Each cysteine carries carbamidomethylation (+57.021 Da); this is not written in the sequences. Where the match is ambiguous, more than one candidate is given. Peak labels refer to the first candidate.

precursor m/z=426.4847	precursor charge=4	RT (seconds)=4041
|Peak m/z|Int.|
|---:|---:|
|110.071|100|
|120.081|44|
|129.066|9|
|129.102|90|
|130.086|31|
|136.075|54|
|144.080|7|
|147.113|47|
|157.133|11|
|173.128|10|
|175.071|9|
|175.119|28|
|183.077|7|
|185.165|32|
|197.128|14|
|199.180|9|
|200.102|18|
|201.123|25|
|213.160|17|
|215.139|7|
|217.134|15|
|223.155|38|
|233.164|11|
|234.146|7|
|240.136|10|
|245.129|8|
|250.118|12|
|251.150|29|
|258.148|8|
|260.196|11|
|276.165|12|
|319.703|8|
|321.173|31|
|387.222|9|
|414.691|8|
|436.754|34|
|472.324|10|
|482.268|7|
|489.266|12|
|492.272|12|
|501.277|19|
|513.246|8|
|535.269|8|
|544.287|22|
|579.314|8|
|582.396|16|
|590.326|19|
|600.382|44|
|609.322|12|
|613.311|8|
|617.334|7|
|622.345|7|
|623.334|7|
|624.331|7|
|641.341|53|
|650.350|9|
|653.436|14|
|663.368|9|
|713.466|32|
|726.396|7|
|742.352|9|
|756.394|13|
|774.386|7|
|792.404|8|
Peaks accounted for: 147.11 -> y1 +K | 234.15 -> y2 +S | 535.27 -> y5 +ETA | 663.37 -> y6 +K | 792.40 -> y7 +E | 129.10 -> y1-H2O | 130.09 -> y1-NH3 | 774.39 -> y7-H2O | 482.27 -> b4-NH3 | 726.40 -> b13-H2O^2
Potential peptides: {"LKEQLDALEKETASK": "90%"}
Modified residues: none
Formula: C73H127N19O27
Share of listed intensity explained: 18%
Bond coverage: 5 of 14
Measured neutral mass: 1701.910 Da
Stretches of unproven order: L1-L8, E11-A13

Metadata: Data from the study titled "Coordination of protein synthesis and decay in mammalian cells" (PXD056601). In terms of species, the sample is from Mus musculus. Digestion: trypsin. The spectra come from Orbitrap Exploris 480, and fragmentation was by HCD.